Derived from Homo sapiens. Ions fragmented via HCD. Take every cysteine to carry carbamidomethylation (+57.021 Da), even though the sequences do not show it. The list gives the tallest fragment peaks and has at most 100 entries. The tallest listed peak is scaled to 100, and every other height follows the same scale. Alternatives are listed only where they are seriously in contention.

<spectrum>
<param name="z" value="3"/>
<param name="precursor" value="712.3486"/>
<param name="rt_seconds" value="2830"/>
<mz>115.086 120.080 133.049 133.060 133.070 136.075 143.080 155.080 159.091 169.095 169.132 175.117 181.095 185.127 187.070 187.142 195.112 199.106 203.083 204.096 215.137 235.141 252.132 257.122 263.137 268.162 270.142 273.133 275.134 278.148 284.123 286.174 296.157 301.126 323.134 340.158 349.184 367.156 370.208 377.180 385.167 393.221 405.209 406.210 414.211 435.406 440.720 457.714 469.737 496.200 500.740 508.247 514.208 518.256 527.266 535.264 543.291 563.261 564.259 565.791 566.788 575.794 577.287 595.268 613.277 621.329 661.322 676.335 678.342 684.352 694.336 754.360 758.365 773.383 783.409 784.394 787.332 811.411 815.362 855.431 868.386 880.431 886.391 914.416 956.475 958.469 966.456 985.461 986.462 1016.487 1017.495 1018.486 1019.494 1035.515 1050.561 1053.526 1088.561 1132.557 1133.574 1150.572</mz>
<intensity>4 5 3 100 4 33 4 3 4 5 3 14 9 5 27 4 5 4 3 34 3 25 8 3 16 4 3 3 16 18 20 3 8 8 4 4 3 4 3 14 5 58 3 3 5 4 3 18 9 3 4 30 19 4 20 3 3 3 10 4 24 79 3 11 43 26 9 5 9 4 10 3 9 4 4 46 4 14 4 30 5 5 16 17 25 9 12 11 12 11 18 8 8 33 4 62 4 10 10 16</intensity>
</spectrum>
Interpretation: [+42.0106]-PADTEVVCAPPTAYIDFAR
Estimated probability: 90%
Elemental formula: C95H143N23O31S
Theoretical neutral mass: 2134.0041 Da
Error: +9.3 ppm
Protein: Triosephosphate isomerase (TPI1, P60174)
Position in protein: 35-53
Precursor neutral mass: 2134.024 Da
Residues the ladder does not order: P1-V7, C8-A9, F17-A18
Marked peaks: 120.080 -> imm(F), 136.075 -> imm(Y), 169.095 -> internal-AP, 175.117 -> y_1, 181.095 -> internal-PT-H2O, 187.070 -> internal-AD, 195.112 -> internal-PP, 199.106 -> internal-PT, 252.132 -> internal-PTA-H2O, 270.142 -> internal-PTA, 278.148 -> internal-PPT-H2O, 296.157 -> internal-PPT, 393.221 -> y_3, 469.737 -> y_8-H2O 2+, 508.247 -> y_4, 527.266 -> y_9 2+, 566.788 -> y_10-H2O 2+, 575.794 -> y_10 2+, 621.329 -> y_5, 754.360 -> b_7, 784.394 -> y_6, 855.431 -> y_7, 956.475 -> y_8, 1035.515 -> y_9-H2O, 1053.526 -> y_9, 1150.572 -> y_10